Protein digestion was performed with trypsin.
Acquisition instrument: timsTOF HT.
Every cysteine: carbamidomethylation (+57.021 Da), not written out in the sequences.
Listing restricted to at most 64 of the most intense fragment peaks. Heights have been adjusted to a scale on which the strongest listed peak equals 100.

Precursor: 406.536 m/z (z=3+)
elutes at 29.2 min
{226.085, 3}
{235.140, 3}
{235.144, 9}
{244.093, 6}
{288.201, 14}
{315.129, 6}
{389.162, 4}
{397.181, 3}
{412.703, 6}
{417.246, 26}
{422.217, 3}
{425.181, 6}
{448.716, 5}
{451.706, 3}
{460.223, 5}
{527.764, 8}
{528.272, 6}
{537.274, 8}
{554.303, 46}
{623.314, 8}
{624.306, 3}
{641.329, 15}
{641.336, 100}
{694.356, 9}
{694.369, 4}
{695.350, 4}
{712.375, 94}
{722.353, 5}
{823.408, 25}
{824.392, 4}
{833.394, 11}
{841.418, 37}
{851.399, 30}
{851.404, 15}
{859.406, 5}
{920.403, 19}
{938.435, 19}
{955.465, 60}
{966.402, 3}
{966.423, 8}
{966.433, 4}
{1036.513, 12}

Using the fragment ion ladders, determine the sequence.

Precursor m/z = 406.536, charge = 3+, neutral mass = 1216.586 Da.

y series, C-terminal residue first, counted from water plus a proton (19.018):
y2 288.201: +269.183 = a gap that may be L/I + R (this step gives no order)
y3 417.246: +129.045 = E
y4 554.303: +137.057 = H
y5 641.336: +87.033 = S
y6 712.375: +71.039 = A
y7 841.418: +129.043 = E
y8 955.465: +114.047 = N
Last y ion to MH+: 262.13 = a gap that may be V + Y (this step gives no order)

What the steps support is <gap 262.13>NEASHE<gap 269.183>; they leave the rest open.

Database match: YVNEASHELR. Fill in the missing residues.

YV accounts for the 262.13 gap (calc. 262.132).
LR accounts for the 269.183 gap (calc. 269.185).
Peptide mass: 1216.584 Da (calculated).

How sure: confident
Annotation: y2 +LR = 288.201 | y3 +E = 417.246 | y4 +H = 554.303 | y5 +S = 641.336 | y6 +A = 712.375 | y7 +E = 841.418 | y8 +N = 955.465 | y9 2+ +V = 527.764 | y4-NH3 = 537.274 | y5-NH3 = 624.306 | y6-H2O = 694.369 | y6-NH3 = 695.350 | y7-H2O = 823.408 | y7-NH3 = 824.392 | y7-NH3 2+ = 412.703 | y8-NH3 = 938.435 | y9-H2O = 1036.513 | a2 = 235.144 | internal NE = 244.093 | internal NEA = 315.129 | internal EASH = 425.181